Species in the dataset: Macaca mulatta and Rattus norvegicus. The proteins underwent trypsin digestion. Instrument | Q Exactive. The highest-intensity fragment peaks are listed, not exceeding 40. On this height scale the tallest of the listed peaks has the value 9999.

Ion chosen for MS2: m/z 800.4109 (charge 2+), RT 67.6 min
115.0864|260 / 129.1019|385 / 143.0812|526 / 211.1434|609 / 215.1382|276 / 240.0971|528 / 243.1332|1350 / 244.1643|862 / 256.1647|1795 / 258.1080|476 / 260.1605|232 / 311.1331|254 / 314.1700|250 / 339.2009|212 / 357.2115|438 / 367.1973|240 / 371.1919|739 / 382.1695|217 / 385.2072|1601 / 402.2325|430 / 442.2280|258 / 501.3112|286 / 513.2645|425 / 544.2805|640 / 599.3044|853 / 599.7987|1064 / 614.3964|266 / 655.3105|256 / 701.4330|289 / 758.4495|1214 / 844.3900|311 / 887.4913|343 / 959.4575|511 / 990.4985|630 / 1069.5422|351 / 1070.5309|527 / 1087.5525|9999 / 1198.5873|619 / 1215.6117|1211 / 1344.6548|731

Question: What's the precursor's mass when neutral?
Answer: 1598.807 Da; that is (m/z − 1.00728) times 2.

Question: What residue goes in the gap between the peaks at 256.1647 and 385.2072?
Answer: Spacing 129.0425 -> glutamate (E), residue mass 129.0426.

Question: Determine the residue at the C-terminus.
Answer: Lysine [K].

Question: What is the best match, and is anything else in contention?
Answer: AALEQPCEGSLTRPK
ID confidence: 99%

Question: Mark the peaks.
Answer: y10 at 1087.5525; b3 at 256.1647; b4 at 385.2072; int(LE) at 243.1332; y7 at 758.4495; y11 at 1215.6117; y11-NH3^2+ at 599.7987; y2 at 244.1643; y11-H2O^2+ at 599.3044; int(LEQ) at 371.1919; y12 at 1344.6548; y10^2+ at 544.2805; y9 at 990.4985; y11-NH3 at 1198.5873; int(EQ-H2O) at 240.0971; y10-NH3 at 1070.5309; b2 at 143.0812; int(EQ) at 258.1080; a4 at 357.2115; b5 at 513.2645; y1-H2O at 129.1019; y10-H2O at 1069.5422; y8 at 887.4913; y6 at 701.4330; y4 at 501.3112; int(LT) at 215.1382; y5 at 614.3964; a2 at 115.0864; int(ALEQ) at 442.2280; int(ALE) at 314.1700; b4-H2O at 367.1973

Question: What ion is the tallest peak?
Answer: Ion: y10. m/z: 1087.5525. Corresponds to the last 10 residues (PCEGSLTRPK), charge 1+.

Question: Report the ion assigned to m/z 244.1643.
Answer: m/z 244.1643 is identified as y2, representing the last 2 residues (PK), charge 1+.

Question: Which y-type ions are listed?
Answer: y2, y4, y5, y6, y7, y8, y9, y10, y11 and y12.

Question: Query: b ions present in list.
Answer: b2, b3, b4 and b5.